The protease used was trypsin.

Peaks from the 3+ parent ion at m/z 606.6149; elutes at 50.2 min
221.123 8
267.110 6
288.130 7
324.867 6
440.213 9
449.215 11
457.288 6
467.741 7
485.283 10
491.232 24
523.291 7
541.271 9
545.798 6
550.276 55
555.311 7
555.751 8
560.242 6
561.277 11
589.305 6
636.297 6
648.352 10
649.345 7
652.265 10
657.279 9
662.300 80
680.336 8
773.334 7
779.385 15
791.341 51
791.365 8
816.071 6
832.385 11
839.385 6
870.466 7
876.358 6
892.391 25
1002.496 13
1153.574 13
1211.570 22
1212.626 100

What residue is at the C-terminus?
Arginine [R].

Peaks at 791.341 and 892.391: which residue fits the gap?
The difference is 101.050, which corresponds to threonine (T), residue mass 101.048.

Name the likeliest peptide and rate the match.
AKWVYMFTEGNANMR (prob. 99%)

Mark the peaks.
449.215 -> int. WVY; 457.288 -> a4; 485.283 -> b4; 491.232 -> y4; 648.352 -> b5; 662.300 -> y6; 773.334 -> y7-H2O; 779.385 -> b6; 791.341 -> y7; 892.391 -> y8